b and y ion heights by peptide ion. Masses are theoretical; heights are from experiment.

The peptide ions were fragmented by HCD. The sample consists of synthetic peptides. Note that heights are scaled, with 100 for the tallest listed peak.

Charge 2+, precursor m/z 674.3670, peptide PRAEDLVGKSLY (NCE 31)
Peak: 182.081 / 18 "y1"
Peak: 254.161 / 7 "b2"
Peak: 295.165 / 15 "y2"
Peak: 325.198 / 1 "b3"
Peak: 341.680 / 3 "b6++"
Peak: 382.197 / 4 "y3"
Peak: 454.241 / 6 "b4"
Peak: 483.772 / 27 "b9++"
Peak: 510.292 / 9 "y4"
Peak: 527.288 / 100 "b10++"
Peak: 567.314 / 18 "y5"
Peak: 569.268 / 40 "b5"
Peak: 583.830 / 61 "b11++"
Peak: 666.382 / 5 "y6"
Peak: 682.352 / 35 "b6"
Peak: 779.466 / 4 "y7"
Peak: 781.420 / 81 "b7"
Peak: 838.442 / 45 "b8"
Peak: 966.537 / 33 "b9"
Peak: 1053.569 / 5 "b10"
Peak: 1094.573 / 2 "y10"

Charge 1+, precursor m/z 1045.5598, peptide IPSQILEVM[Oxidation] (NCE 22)
Peak: 265.122 / 2 "y2"
Peak: 394.164 / 1 "y3"
Peak: 426.235 / 12 "b4"
Peak: 507.248 / 5 "y4"
Peak: 539.319 / 36 "b5"
Peak: 620.332 / 5 "y5"
Peak: 652.403 / 32 "b6"
Peak: 748.391 / 3 "y6"
Peak: 781.445 / 61 "b7"
Peak: 835.423 / 5 "y7"
Peak: 880.514 / 100 "b8"
Peak: 932.476 / 7 "y8"

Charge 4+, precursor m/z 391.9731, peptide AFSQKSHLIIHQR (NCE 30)
Peak: 175.119 / 26 "y1"
Peak: 219.113 / 14 "b2"
Peak: 220.622 / 16 "y3++"
Peak: 277.164 / 13 "y4++"
Peak: 303.178 / 28 "y2"
Peak: 333.706 / 10 "y5++"
Peak: 377.896 / 2 "y9+++"
Peak: 390.248 / 9 "y6++"
Peak: 393.698 / 1 "b7++"
Peak: 420.583 / 3 "y10+++"
Peak: 440.236 / 72 "y3"
Peak: 449.593 / 38 "y11+++"
Peak: 458.777 / 23 "y7++"
Peak: 498.616 / 9 "y12+++"
Peak: 502.293 / 24 "y8++"
Peak: 553.320 / 100 "y4"
Peak: 563.324 / 3 "b10++"
Peak: 566.341 / 40 "y9++"
Peak: 630.370 / 4 "y10++"
Peak: 666.405 / 64 "y5"
Peak: 673.886 / 13 "y11++"
Peak: 779.489 / 28 "y6"
Peak: 916.548 / 7 "y7"
Peak: 1003.580 / 8 "y8"

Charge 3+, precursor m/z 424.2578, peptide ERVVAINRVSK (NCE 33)
Peak: 147.113 / 20 "y1"
Peak: 193.113 / 2 "b3++"
Peak: 234.145 / 13 "y2"
Peak: 242.648 / 3 "b4++"
Peak: 278.166 / 3 "b5++"
Peak: 286.151 / 17 "b2"
Peak: 302.182 / 3 "y5++"
Peak: 333.213 / 4 "y3"
Peak: 358.724 / 7 "y6++"
Peak: 385.219 / 36 "b3"
Peak: 394.243 / 6 "y7++"
Peak: 443.777 / 3 "y8++"
Peak: 469.780 / 58 "b8++"
Peak: 484.288 / 43 "b4"
Peak: 489.314 / 8 "y4"
Peak: 493.311 / 2 "y9++"
Peak: 519.314 / 11 "b9++"
Peak: 555.325 / 100 "b5"
Peak: 562.830 / 38 "b10++"
Peak: 603.357 / 63 "y5"
Peak: 668.409 / 8 "b6"
Peak: 716.441 / 18 "y6"
Peak: 782.452 / 3 "b7"
Peak: 787.478 / 13 "y7"
Peak: 886.547 / 1 "y8"

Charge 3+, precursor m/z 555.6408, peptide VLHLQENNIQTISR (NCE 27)
Peak: 175.119 / 3 "y1"
Peak: 213.160 / 2 "b2"
Peak: 262.151 / 8 "y2"
Peak: 302.674 / 2 "y5++"
Peak: 350.219 / 6 "b3"
Peak: 359.216 / 3 "y6++"
Peak: 375.235 / 10 "y3"
Peak: 417.727 / 4 "b7++"
Peak: 463.303 / 3 "b4"
Peak: 474.749 / 25 "b8++"
Peak: 476.283 / 46 "y4"
Peak: 531.291 / 10 "b9++"
Peak: 591.361 / 7 "b5"
Peak: 604.341 / 100 "y5"
Peak: 645.844 / 1 "b11++"
Peak: 717.425 / 10 "y6"
Peak: 720.404 / 6 "b6"
Peak: 783.423 / 4 "y13++"
Peak: 831.468 / 3 "y7"
Peak: 834.447 / 9 "b7"
Peak: 948.490 / 50 "b8"
Peak: 1061.574 / 7 "b9"

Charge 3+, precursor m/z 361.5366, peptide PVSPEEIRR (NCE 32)
Peak: 175.119 / 48 "y1"
Peak: 197.128 / 10 "b2"
Peak: 222.656 / 18 "y3++"
Peak: 284.160 / 5 "b3"
Peak: 287.177 / 16 "y4++"
Peak: 331.220 / 3 "y2"
Peak: 351.698 / 3 "y5++"
Peak: 400.225 / 81 "y6++"
Peak: 443.741 / 100 "y7++"
Peak: 444.304 / 4 "y3"
Peak: 493.275 / 41 "y8++"
Peak: 573.347 / 4 "y4"
Peak: 702.389 / 6 "y5"
Peak: 799.442 / 8 "y6"
Peak: 886.474 / 2 "y7"

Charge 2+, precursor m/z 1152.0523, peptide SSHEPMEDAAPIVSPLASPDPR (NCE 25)
Peak: 175.119 / 2 "y1"
Peak: 272.172 / 100 "y2"
Peak: 312.130 / 13 "b3"
Peak: 441.173 / 66 "b4"
Peak: 484.251 / 4 "y4"
Peak: 538.226 / 1 "b5"
Peak: 571.283 / 6 "y5"
Peak: 642.321 / 2 "y6"
Peak: 669.266 / 4 "b6"
Peak: 798.309 / 8 "b7"
Peak: 852.457 / 12 "y8"
Peak: 913.336 / 11 "b8"
Peak: 931.969 / 6 "y18++"
Peak: 939.489 / 16 "y9"
Peak: 984.373 / 12 "b9"
Peak: 996.491 / 3 "y19++"
Peak: 1038.558 / 6 "y10"
Peak: 1055.410 / 44 "b10"
Peak: 1065.020 / 15 "y20++"
Peak: 1248.695 / 52 "y12"
Peak: 1265.547 / 4 "b12"
Peak: 1319.732 / 12 "y13"
Peak: 1364.615 / 10 "b13"
Peak: 1390.769 / 12 "y14"
Peak: 1451.647 / 6 "b14"
Peak: 1505.796 / 7 "y15"
Peak: 1634.838 / 3 "y16"
Peak: 1661.784 / 1 "b16"
Peak: 1732.821 / 3 "b17"
Peak: 1765.879 / 2 "y17"
Peak: 1819.853 / 2 "b18"
Peak: 1862.932 / 34 "y18"
Peak: 1991.974 / 2 "y19"

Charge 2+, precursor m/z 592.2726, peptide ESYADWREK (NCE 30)
Peak: 147.113 / 9 "y1"
Peak: 217.082 / 17 "b2"
Peak: 276.155 / 3 "y2"
Peak: 309.672 / 5 "y4++"
Peak: 367.185 / 7 "y5++"
Peak: 380.145 / 8 "b3"
Peak: 402.704 / 19 "y6++"
Peak: 432.257 / 14 "y3"
Peak: 451.182 / 1 "b4"
Peak: 484.235 / 45 "y7++"
Peak: 527.751 / 35 "y8++"
Peak: 566.209 / 3 "b5"
Peak: 618.336 / 100 "y4"
Peak: 733.363 / 70 "y5"
Peak: 804.400 / 81 "y6"
Peak: 908.390 / 3 "b7"
Peak: 967.463 / 31 "y7"
Peak: 1037.432 / 6 "b8"
Peak: 1054.495 / 8 "y8"

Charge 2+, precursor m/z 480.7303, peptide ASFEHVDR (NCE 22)
Peak: 159.076 / 14 "b2"
Peak: 175.119 / 21 "y1"
Peak: 263.640 / 12 "y4++"
Peak: 290.146 / 13 "y2"
Peak: 306.145 / 5 "b3"
Peak: 328.162 / 11 "y5++"
Peak: 389.214 / 21 "y3"
Peak: 401.696 / 100 "y6++"
Peak: 435.187 / 11 "b4"
Peak: 445.212 / 75 "y7++"
Peak: 526.273 / 54 "y4"
Peak: 572.246 / 11 "b5"
Peak: 655.316 / 29 "y5"
Peak: 671.315 / 6 "b6"
Peak: 786.342 / 11 "b7"
Peak: 802.384 / 20 "y6"
Peak: 889.416 / 3 "y7"

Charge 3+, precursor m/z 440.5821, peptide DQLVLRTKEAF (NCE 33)
Peak: 166.086 / 100 "y1"
Peak: 237.123 / 37 "y2"
Peak: 244.093 / 60 "b2"
Peak: 357.177 / 6 "b3"
Peak: 363.219 / 3 "b6++"
Peak: 366.166 / 2 "y3"
Peak: 376.208 / 14 "y6++"
Peak: 432.751 / 72 "y7++"
Peak: 482.285 / 95 "y8++"
Peak: 494.261 / 2 "y4"
Peak: 538.827 / 64 "y9++"
Peak: 751.410 / 4 "y6"
Peak: 864.494 / 15 "y7"
Peak: 963.562 / 4 "y8"